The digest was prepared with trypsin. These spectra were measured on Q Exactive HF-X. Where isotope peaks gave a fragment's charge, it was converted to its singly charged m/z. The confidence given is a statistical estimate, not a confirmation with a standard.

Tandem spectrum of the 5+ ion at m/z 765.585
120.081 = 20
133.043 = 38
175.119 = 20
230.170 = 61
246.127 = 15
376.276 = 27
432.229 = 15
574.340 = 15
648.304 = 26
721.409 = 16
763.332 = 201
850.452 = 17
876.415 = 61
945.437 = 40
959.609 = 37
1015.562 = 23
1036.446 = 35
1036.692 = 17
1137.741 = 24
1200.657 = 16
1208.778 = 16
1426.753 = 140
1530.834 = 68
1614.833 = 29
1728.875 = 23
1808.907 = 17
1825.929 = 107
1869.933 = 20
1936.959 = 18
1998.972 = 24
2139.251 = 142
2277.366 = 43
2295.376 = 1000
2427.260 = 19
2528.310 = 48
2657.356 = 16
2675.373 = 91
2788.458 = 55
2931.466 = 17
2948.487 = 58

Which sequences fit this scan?
(+229.16)-SDSEDIC(+57.02)LFTK(+229.16)DEPNSTPEK(+229.16)TEQFYR
Est. probability: 99%

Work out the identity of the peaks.
175.119: y1 +R
1200.657: y7
1426.753: y9 +PE
1614.833: y11 +ST
1728.875: y12 +N
1825.929: y13 +P
2427.260: y16 +K(+229.16)DE
2528.310: y17 +T
2675.373: y18 +F
2788.458: y19 +L
2948.487: y20 +C(+57.02)
432.229: b2 +(+229.16)-SD
648.304: b4 +SE
763.332: b5 +D
876.415: b6 +I
1036.446: b7 +C(+57.02)
1869.933: b12
1998.972: b13 +E
1808.907: y13-NH3
1936.959: y14-H2O
2657.356: y18-H2O
2931.466: y20-NH3
574.340: int(TK(+229.16)D)
721.409: int(FTK(+229.16)D)
120.081: F immonium
133.043: C(cam) immonium
230.170: tag ion

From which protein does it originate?
Ribosomal L1 domain-containing protein 1 (RSL1D1, O76021), residues 90 to 115.

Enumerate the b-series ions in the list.
b2, b4, b5, b6, b7, b12 and b13.